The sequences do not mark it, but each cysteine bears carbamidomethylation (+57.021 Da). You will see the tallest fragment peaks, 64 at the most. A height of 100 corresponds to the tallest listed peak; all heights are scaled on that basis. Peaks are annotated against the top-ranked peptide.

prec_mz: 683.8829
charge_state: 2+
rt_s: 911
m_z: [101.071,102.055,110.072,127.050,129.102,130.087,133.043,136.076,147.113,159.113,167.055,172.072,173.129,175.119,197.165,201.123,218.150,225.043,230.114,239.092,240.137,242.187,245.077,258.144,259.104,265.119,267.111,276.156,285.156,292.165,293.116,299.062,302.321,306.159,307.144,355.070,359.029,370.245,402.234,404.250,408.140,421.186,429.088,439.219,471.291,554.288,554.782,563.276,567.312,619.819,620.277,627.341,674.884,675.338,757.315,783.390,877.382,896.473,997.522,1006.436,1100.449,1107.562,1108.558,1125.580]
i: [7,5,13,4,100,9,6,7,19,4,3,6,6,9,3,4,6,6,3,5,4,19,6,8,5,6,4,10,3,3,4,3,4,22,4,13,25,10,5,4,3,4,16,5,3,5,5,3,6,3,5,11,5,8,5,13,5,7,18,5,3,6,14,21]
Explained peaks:
147.113	y1
276.156	y2
404.250	y3
567.312	y4
783.390	y6
896.473	y7
997.522	y8
1125.580	y9
627.341	y10 2+
242.187	b2
370.245	b3
471.291	b4
129.102	y1-H2O
130.087	y1-NH3
258.144	y2-H2O
1107.562	y9-H2O
1108.558	y9-NH3
554.288	y9-H2O 2+
554.782	y9-NH3 2+
674.884	parent-H2O 2+
101.071	imm Q
102.055	imm E
136.076	imm Y
Assignment: LKQTLSEYKEK
Est. probability: 99%
Modified residues: none; Chemical formula: C61H103N15O20; Theoretical neutral mass: 1365.7504 Da; Matched intensity: 55%; Cleavages seen: 9 of 10; Taxon: Giardia duodenalis

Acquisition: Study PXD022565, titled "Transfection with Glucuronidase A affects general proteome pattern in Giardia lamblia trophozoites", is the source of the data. The analysed material came from Giardia duodenalis assemblage B. Recorded for this sample: strain: WBC6; material: trophozoites; genotype: wild type (untransfected); medium: modified TYI-S-33. enzyme=trypsin. The mass spectrometer used was Q Exactive HF, with HCD as the fragmentation method.